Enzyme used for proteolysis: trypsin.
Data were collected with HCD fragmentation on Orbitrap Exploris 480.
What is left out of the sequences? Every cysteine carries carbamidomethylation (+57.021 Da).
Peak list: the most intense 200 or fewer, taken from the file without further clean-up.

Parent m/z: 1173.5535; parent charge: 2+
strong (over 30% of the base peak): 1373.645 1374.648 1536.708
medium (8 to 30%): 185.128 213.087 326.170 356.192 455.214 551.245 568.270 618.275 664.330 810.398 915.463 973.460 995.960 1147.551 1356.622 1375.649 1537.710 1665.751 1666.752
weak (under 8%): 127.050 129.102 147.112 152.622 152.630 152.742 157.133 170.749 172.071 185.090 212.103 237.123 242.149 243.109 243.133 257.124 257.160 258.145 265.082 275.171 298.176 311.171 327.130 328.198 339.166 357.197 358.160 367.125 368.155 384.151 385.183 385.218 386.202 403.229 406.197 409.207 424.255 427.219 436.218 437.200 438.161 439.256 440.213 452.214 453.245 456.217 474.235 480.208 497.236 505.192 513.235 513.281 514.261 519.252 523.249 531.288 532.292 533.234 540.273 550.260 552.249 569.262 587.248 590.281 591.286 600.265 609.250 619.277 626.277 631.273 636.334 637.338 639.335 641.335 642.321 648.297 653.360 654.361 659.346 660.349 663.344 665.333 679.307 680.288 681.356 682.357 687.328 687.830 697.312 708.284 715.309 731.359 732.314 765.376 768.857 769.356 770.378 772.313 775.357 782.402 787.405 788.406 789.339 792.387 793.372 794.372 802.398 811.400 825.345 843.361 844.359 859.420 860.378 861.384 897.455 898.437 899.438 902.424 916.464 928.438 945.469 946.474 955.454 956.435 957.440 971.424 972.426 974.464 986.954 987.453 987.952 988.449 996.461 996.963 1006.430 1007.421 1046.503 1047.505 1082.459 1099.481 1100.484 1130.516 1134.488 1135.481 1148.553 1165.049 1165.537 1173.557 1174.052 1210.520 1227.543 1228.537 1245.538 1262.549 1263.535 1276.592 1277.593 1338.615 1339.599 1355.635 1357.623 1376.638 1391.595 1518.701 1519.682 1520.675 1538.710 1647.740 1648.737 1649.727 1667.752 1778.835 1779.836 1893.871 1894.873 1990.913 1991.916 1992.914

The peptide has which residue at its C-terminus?
Lysine, written K.

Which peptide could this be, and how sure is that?
LAGNPDIEYPETMQQQQQQK (confident, 99%)

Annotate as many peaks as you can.
147.112: y1+, 275.171: y2+, 403.229: y3+, 531.288: y4+, 659.346: y5+, 787.405: y6+, 915.463: y7+, 1046.503: y8+, 1147.551: y9+, 1276.592: y10+, 1373.645: y11+, 687.328: y11++, 1536.708: y12+, 768.857: y12++, 1665.751: y13+, 1778.835: y14+, 1893.871: y15+, 1990.913: y16+, 995.960: y16++, 185.128: b2+, 242.149: b3+, 356.192: b4+, 453.245: b5+, 568.270: b6+, 681.356: b7+, 810.398: b8+, 973.460: b9+, 129.102: y1-H2O+, 257.160: y2-H2O+, 258.145: y2-NH3+, 385.218: y3-H2O+, 386.202: y3-NH3+, 514.261: y4-NH3+, 642.321: y5-NH3+, 770.378: y6-NH3+, 898.437: y7-NH3+, 1130.516: y9-NH3+, 1355.635: y11-H2O+, 1356.622: y11-NH3+, 1518.701: y12-H2O+, 1519.682: y12-NH3+, 1647.740: y13-H2O+, 986.954: y16-H2O++, 339.166: b4-NH3+, 436.218: b5-NH3+, 550.260: b6-H2O+, 551.245: b6-NH3+, 663.344: b7-H2O+, 664.330: b7-NH3+, 792.387: b8-H2O+, 793.372: b8-NH3+, 955.454: b9-H2O+, 956.435: b9-NH3+, 157.133: a2+, 328.198: a4+, 540.273: a6+, 653.360: a7+, 782.402: a8+, 945.469: a9+, 1165.049: p-NH3++, 1173.557: p++, 172.071: internal GN, 185.090: internal PD-CO, 212.103: internal NP, 213.087: internal PD, 243.109: internal AGN, 243.133: internal IE, 257.124: internal QQ, 326.170: internal PDI, 327.130: internal NPD, 358.160: internal DIE, 384.151: internal GNPD, 385.183: internal QQQ, 406.197: internal IEY, 440.213: internal NPDI, 455.214: internal PDIE, 587.248: internal PETMQ, 618.275: internal PDIEY, 715.309: internal PETMQQ, 357.197: b4+ isotope, 456.217: internal PDIE isotope, 532.292: y4+ isotope, 552.249: b6-NH3+ isotope, 619.277: internal PDIEY isotope, 654.361: a7+ isotope, 660.349: y5+ isotope, 665.333: b7-NH3+ isotope, 682.357: b7+ isotope, 687.830: y11++ isotope, 769.356: y12++ isotope, 788.406: y6+ isotope, 794.372: b8-NH3+ isotope, 811.400: b8+ isotope, 899.438: y7-NH3+ isotope, 916.464: y7+ isotope, 946.474: a9+ isotope, 957.440: b9-NH3+ isotope, 974.464: b9+ isotope, 987.453: y16-H2O++ isotope, 987.952: y16-H2O++ 2nd isotope, 988.449: y16-H2O++ 3rd isotope, 996.461: y16++ isotope, 996.963: y16++ 2nd isotope, 1047.505: y8+ isotope, 1148.553: y9+ isotope, 1174.052: p++ isotope, 1277.593: y10+ isotope, 1357.623: y11-NH3+ isotope, 1374.648: y11+ isotope, 1375.649: y11+ 2nd isotope, 1520.675: y12-NH3+ isotope, 1537.710: y12+ isotope, 1538.710: y12+ 2nd isotope, 1648.737: y13-H2O+ isotope, 1649.727: y13-H2O+ 2nd isotope, 1666.752: y13+ isotope, 1667.752: y13+ 2nd isotope, 1779.836: y14+ isotope, 1894.873: y15+ isotope, 1991.916: y16+ isotope, 1992.914: y16+ 2nd isotope

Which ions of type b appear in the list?
b2, b3, b4, b5, b6, b7, b8 and b9.

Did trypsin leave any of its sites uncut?
No, none.

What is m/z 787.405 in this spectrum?
The ion at m/z 787.405 is y6+, corresponding to the last 6 residues (QQQQQK), charge 1+.